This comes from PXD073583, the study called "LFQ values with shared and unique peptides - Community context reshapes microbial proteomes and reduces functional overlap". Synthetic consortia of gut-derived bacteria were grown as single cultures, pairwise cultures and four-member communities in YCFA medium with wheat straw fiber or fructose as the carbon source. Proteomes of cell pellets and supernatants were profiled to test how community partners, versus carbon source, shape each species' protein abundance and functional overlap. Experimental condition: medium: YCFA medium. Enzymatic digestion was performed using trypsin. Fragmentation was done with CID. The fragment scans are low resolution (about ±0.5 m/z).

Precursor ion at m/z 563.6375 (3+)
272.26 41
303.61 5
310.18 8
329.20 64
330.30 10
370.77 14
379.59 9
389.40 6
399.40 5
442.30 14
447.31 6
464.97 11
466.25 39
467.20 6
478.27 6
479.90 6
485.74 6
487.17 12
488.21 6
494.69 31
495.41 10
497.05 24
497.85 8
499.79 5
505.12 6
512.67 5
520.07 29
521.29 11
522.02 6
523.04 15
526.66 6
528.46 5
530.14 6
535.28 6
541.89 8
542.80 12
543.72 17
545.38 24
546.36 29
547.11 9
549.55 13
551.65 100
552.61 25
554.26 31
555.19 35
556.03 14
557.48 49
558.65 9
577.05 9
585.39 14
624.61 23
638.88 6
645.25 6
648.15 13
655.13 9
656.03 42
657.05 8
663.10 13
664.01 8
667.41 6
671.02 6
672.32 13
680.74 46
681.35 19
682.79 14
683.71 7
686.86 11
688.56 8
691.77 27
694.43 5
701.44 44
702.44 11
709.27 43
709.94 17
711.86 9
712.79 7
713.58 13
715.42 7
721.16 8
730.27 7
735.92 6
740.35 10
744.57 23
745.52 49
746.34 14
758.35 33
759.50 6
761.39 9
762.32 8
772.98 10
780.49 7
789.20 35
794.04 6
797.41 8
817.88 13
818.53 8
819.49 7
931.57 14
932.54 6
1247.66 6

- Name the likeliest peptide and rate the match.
  FTTAVQIGIGGSDLGPR (confidence 99%)

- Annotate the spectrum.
  272.26 is y2; 329.20 is y3; 442.30 is y4; 557.48 is y5; 701.44 is y7; 758.35 is y8; 379.59 is y8 2+; 464.97 is y10 2+; 585.39 is y12 2+; 721.16 is y15 2+; 761.39 is b7; 818.53 is b8; 931.57 is b9; 466.25 is b9 2+; 494.69 is b10 2+; 1247.66 is b13; 624.61 is b13 2+; 680.74 is b14 2+; 709.27 is b15 2+; 558.65 is y5 isotope; 702.44 is y7 isotope; 759.50 is y8 isotope; 932.54 is b9 isotope

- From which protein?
  Glucose-6-phosphate isomerase (pgi, A0A1M5WR47, Butyrivibrio fibrisolvens), residues 147 to 163.